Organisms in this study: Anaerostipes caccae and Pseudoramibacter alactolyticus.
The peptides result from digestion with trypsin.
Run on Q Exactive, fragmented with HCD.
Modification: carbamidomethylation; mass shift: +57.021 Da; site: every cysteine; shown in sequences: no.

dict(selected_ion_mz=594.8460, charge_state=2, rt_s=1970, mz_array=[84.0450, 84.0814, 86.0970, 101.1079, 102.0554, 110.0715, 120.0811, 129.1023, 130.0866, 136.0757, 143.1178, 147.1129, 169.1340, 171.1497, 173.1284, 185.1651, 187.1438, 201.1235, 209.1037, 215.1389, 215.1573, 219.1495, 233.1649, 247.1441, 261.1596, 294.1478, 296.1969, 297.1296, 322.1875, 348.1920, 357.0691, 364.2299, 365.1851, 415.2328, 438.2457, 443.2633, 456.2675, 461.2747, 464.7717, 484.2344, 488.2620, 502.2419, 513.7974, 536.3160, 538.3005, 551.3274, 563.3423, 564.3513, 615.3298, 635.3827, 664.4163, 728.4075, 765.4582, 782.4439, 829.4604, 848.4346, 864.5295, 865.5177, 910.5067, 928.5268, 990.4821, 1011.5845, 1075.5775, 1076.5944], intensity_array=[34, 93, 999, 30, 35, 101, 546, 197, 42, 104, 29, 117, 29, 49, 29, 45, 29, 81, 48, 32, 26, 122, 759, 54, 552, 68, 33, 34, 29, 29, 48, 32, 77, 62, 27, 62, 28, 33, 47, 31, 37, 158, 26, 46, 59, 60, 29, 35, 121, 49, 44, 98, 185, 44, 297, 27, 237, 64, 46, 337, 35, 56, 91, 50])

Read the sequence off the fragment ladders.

The precursor appears at m/z 594.8460 with charge 2+; its neutral mass is 1187.677 Da.

Reading the y ions from the C-terminus, with water plus a proton (19.018) as the start:
y1 147.1129: +128.0951 = K
y2 294.1478: +147.0349 = M(+15.99)
y3 365.1851: +71.0373 = A
y4 502.2419: +137.0568 = H
y5 615.3298: +113.0879 = L/I
y6 728.4075: +113.0777 = L/I
y7 829.4604: +101.0529 = T
y8 928.5268: +99.0664 = V
From the final y ion to the whole peptide (MH+): 260.16 = a gap that fits F + L/I (order open)

Start at 1.007 (a proton) and follow the b series from the N-terminus:
b2 261.1596: +260.1523 = a gap that fits F + L/I (order open)
b4 461.2747: +200.1151 = a gap that fits L/I + S, or T + V (order open)

Reading, N- to C-terminus: [260.1523]VTLLHAM(+15.99)K (unresolved stretches are given as masses). Mass does not tell L from I, so L stands for either.

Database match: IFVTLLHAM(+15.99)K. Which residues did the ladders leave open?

The gap of 260.1523 is IF, calculated 260.152.
The peptide's calculated mass is 1187.674 Da.

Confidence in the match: 99%
Interpreted peaks: 84.0814 [imm. K-NH3] | 86.0970 [imm. L/I] | 101.1079 [imm. K] | 110.0715 [imm. H] | 120.0811 [imm. F] | 129.1023 [y1-H2O] | 130.0866 [y1-NH3] | 147.1129 [y1] | 173.1284 [VT-CO internal] | 187.1438 [TL-CO internal] | 201.1235 [VT internal] | 209.1037 [HA internal] | 215.1389 [TL internal] | 219.1495 [FV-CO internal] | 233.1649 [a2] | 247.1441 [FV internal] | 261.1596 [b2] | 294.1478 [y2] | 322.1875 [LHA internal] | 348.1920 [FVT internal] | 365.1851 [y3] | 415.2328 [y7^2] | 438.2457 [y4-CH4SO] | 443.2633 [b4-H2O] | 461.2747 [b4] | 464.7717 [y8^2] | 484.2344 [y4-H2O] | 502.2419 [y4] | 538.3005 [y9^2] | 551.3274 [y5-CH4SO] | 615.3298 [y5] | 664.4163 [y6-CH4SO] | 728.4075 [y6] | 765.4582 [y7-CH4SO] | 829.4604 [y7] | 864.5295 [y8-CH4SO] | 910.5067 [y8-H2O] | 928.5268 [y8]